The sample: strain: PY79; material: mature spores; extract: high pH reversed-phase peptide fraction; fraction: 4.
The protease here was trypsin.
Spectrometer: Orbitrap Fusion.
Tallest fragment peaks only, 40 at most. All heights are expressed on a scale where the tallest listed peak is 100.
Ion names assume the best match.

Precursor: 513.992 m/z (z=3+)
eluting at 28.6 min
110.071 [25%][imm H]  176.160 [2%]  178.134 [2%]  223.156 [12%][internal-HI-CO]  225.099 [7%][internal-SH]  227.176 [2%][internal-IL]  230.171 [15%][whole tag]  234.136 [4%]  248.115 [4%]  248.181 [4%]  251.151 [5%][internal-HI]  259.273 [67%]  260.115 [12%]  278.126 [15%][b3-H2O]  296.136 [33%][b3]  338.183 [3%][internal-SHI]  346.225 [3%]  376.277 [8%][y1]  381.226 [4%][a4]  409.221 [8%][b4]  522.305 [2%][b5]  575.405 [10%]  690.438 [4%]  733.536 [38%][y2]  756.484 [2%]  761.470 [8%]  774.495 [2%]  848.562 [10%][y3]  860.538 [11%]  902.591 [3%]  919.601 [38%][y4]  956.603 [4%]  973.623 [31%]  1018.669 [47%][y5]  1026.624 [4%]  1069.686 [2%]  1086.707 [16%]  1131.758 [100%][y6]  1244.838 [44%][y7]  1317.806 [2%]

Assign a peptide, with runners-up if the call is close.
* ASHILVADK[+229.1629]K[+229.1629] - 99%

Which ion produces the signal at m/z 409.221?
The m/z 409.221 peak is b4, meaning the first 4 residues (ASHI), charge 1+.